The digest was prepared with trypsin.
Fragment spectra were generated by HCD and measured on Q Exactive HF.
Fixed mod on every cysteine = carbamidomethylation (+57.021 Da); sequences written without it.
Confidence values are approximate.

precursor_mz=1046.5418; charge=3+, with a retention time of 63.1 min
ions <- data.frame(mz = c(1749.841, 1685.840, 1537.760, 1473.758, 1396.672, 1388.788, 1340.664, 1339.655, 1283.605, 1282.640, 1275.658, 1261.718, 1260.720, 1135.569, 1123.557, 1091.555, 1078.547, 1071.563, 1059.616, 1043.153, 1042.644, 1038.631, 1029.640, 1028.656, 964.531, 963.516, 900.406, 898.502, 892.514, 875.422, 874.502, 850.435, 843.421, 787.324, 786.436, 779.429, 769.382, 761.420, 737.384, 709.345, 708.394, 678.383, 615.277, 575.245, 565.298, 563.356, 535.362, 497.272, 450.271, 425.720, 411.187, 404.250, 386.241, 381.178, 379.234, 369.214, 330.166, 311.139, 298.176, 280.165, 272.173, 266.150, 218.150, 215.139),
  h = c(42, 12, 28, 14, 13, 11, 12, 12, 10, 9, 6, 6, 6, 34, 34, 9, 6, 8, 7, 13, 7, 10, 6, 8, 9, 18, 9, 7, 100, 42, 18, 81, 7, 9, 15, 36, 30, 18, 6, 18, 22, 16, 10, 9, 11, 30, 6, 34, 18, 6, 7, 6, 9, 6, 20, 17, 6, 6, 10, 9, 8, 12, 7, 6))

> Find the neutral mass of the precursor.
Neutral mass = 3 × (m/z − 1.00728) = 3136.604 Da.

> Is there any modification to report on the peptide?
Yes, record oxidation on M27.

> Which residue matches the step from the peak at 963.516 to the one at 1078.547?
Difference 115.031, in line with aspartate (D) (residue mass 115.027).

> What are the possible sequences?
{"TIDPPAIAIPSLAQPDPTGFGDIPTTM[+15.9949]SVAK": "98%"}

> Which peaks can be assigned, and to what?
215.139 b2
218.150 y2
266.150 internal PPA
280.165 internal IPS-H2O
298.176 internal IPS
330.166 b3
369.214 internal AIPS
379.234 internal PPAI
381.178 internal DPPA
386.241 y4-H2O
404.250 y4
411.187 internal PDPT
425.720 y8²⁺
450.271 internal PPAIA
497.272 internal PSLAQ
563.356 internal PPAIAI
575.245 internal PTGFGD
615.277 internal PDPTGF
708.394 b7
737.384 y15-CH4SO²⁺
761.420 b8-H2O
769.382 y15²⁺
779.429 b8
786.436 y8-CH4SO
843.421 y17-CH4SO²⁺
850.435 y8
874.502 b9-H2O
875.422 y17²⁺
892.514 b9
963.516 y9
1071.563 y11-CH4SO
1078.547 y10
1091.555 y22-CH4SO²⁺
1123.557 y22²⁺
1135.569 y11
1260.720 b13
1261.718 b13+i
1275.658 y13-CH4SO
1282.640 y12
1339.655 y13
1340.664 y13+i
1388.788 b14
1473.758 y15-CH4SO
1537.760 y15
1685.840 y17-CH4SO
1749.841 y17

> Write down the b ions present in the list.
b2, b3, b7, b8, b9, b13 and b14.

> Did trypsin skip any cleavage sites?
No, none.

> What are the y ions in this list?
y2, y4, y8, y9, y10, y11, y12, y13, y15, y17 and y22.

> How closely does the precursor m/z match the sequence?
Against the calculated m/z of 1046.5407, the error is +1.1 ppm.